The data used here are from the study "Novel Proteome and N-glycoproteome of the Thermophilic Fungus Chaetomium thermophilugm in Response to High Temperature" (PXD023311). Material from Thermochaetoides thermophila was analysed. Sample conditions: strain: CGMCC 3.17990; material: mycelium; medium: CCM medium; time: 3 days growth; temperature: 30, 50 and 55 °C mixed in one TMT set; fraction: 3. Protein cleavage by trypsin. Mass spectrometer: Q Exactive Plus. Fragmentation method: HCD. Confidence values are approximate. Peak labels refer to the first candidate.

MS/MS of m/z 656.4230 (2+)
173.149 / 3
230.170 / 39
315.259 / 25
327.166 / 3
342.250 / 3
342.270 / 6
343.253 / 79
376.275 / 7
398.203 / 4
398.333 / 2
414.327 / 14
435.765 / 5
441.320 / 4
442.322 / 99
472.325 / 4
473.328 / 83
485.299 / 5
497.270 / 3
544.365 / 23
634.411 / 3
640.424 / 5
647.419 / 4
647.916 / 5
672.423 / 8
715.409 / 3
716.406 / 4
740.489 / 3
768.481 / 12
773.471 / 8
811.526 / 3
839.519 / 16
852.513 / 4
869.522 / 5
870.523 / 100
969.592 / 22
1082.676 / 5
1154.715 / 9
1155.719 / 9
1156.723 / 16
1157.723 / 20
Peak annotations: y1 = 376.275 | y2 = 473.328 | y3 = 544.365 | y4 = 672.423 | y5 = 773.471 | y6 = 870.523 | y6²⁺ = 435.765 | y7 = 969.592 | y7²⁺ = 485.299 | b1 = 343.253 | b2 = 442.322 | b4 = 640.424 | b5 = 768.481 | b6 = 839.519 | y6-H2O = 852.513 | a1 = 315.259 | a2 = 414.327 | a5 = 740.489 | a6 = 811.526 | prec-H2O²⁺ = 647.419 | prec-NH3²⁺ = 647.916 | int(PTQ) = 327.166 | int(PTQA) = 398.203 | intact tag = 230.170
Possible identities: {"[+229.1629]-IVPTQAPK[+229.1629]": "99%"}
Elemental formula: C55[13C]8H108N12[15N]2O15
Monoisotopic mass: 1310.8328 Da
Precursor mass error: -1.0 ppm
Matched intensity: 85%
Bonds covered: 7 of 7
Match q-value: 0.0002
Taxon: Chaetomium thermophilum
Precursor neutral mass: 1310.831 Da
Order not shown by the fragments: none